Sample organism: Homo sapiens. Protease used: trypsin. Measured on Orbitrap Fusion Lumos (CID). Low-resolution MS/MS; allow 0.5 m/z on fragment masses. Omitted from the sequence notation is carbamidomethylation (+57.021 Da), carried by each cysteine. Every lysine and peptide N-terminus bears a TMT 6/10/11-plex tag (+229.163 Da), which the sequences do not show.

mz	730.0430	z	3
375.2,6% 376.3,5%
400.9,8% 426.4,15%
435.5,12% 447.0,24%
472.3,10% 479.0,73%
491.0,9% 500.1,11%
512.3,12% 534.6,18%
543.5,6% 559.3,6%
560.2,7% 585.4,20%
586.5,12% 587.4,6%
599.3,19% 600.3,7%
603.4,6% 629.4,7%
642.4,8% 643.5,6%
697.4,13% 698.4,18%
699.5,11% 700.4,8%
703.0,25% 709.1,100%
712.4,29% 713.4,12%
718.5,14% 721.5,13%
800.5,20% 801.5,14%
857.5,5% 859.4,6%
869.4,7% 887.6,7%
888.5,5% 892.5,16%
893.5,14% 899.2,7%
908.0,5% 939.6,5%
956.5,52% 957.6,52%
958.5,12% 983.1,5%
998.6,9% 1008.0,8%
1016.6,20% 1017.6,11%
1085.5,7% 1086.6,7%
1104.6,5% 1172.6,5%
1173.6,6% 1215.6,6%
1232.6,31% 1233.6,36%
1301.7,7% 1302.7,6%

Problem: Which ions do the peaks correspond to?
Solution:
y3 375.2
y4 512.3
y5 599.3
y6 712.4
y7 859.4
y8 956.5
y8^2 479.0
y9 1085.5
y10 1172.6
y11 1301.7
b2 472.3
b3 585.4
b4 642.4
b6 800.5
b7 887.6
b8 1016.6
b10 1232.6
y8-NH3 939.6
b17-H2O^2 or b8-H2O 998.6
y5+i 600.3
y6+i 713.4
b7+i 888.5
b8+i 1017.6
y11+i 1302.7

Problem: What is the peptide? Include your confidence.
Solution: EIIGGTSESEPM(+15.99)LSHTVR
Match confidence: secure
Other contenders: none close

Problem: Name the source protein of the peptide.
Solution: ORC ubiquitin ligase 1 (OBI1, Q5W0B1), residues 67 to 84.